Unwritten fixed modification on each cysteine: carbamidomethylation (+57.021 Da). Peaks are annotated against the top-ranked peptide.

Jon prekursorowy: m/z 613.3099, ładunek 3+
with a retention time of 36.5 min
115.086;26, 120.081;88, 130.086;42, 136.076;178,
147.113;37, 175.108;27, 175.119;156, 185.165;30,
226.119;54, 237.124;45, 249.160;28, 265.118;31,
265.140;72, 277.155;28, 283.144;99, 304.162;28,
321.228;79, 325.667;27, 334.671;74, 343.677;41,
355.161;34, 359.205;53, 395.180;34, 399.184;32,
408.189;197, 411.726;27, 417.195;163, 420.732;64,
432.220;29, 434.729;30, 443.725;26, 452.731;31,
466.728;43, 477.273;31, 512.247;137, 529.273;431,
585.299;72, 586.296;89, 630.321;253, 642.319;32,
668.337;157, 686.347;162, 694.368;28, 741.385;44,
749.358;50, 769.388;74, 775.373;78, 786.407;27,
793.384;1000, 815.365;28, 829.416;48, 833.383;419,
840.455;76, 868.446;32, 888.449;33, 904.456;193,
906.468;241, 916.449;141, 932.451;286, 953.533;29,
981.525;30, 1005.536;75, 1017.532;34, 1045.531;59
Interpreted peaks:
m/z 175.119: y1
m/z 304.162: y2
m/z 432.220: y3
m/z 529.273: y4
m/z 265.140: y4²⁺
m/z 630.321: y5
m/z 793.384: y6
m/z 906.468: y7
m/z 1005.536: y8
m/z 359.205: b3
m/z 585.299: b5
m/z 686.347: b6
m/z 343.677: b6²⁺
m/z 833.383: b7
m/z 417.195: b7²⁺
m/z 932.451: b8
m/z 466.728: b8²⁺
m/z 1045.531: b9
m/z 512.247: y4-NH3
m/z 775.373: y6-H2O
m/z 888.449: y7-H2O
m/z 668.337: b6-H2O
m/z 334.671: b6-H2O²⁺
m/z 769.388: b7-CH4SO
m/z 815.365: b7-H2O
m/z 408.189: b7-H2O²⁺
m/z 175.108: a2
m/z 904.456: a8
m/z 226.119: PQ internal
m/z 237.124: YT-CO internal
m/z 249.160: IY-CO internal
m/z 265.118: YT internal
m/z 277.155: IY internal
m/z 355.161: PQE internal
m/z 477.273: VIYT internal
m/z 136.076: Y immonium
Putative peptide: TTRPETM[Oxidation]VIYTPQER (prob. 0.99)
Molecular formula: C78H128N22O27S | Precursor mass error: +2.1 ppm | Explained intensity: 79% | Residues the ladder does not order: T1-R3, P4-E5

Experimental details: Species sampled: Homo sapiens. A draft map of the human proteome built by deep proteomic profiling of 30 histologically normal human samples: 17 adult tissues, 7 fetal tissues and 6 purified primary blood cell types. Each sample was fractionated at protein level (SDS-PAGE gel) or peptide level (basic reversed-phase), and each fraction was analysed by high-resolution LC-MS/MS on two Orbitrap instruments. Conditions of this sample: clinical group: histologically normal; time: adult; material: testis; extract: basic reversed-phase peptide fractionation; method: basic reversed-phase fractionation, LTQ Orbitrap Elite; fraction: 06. enzyme=trypsin. Fragmentation type: HCD.